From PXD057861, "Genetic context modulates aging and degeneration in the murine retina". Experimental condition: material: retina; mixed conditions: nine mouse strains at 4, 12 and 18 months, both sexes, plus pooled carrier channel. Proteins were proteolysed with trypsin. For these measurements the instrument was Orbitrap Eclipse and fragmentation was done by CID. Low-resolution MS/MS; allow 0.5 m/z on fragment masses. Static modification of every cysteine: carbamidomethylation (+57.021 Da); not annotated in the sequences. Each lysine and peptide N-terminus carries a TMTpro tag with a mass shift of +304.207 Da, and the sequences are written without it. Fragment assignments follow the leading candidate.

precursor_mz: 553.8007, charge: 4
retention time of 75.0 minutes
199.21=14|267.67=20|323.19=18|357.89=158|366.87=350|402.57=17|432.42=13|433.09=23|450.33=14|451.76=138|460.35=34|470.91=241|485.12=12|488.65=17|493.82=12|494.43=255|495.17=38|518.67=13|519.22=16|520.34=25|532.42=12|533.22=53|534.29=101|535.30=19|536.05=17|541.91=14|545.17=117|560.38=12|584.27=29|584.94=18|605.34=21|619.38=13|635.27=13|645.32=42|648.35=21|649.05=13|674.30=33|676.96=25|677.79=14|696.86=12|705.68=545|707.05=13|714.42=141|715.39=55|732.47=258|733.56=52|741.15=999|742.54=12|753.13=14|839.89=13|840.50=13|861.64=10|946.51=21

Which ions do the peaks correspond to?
{"y4": 534.29, "y4++": 267.67, "y14+++": 494.43, "b2": 520.34, "b8++": 584.27, "b9++": 648.35, "b10++": 676.96, "b11++": 705.68, "y6-H2O++ or b4-H2O++": 357.89, "y6++ or b4++": 366.87, "y6-H2O or b4-H2O": 714.42, "y6 or b4": 732.47, "b12++ or y14++": 741.15, "y4 13C": 535.30}

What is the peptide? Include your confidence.
TNVLGHLQQGGAPTPFDR
Match confidence: 0.99

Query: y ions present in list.
y4 and y14.

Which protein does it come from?
ATP-dependent 6-phosphofructokinase, liver type (Pfkl, P12382), residues 655 to 672.

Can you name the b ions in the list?
b2, b8, b9, b10 and b11.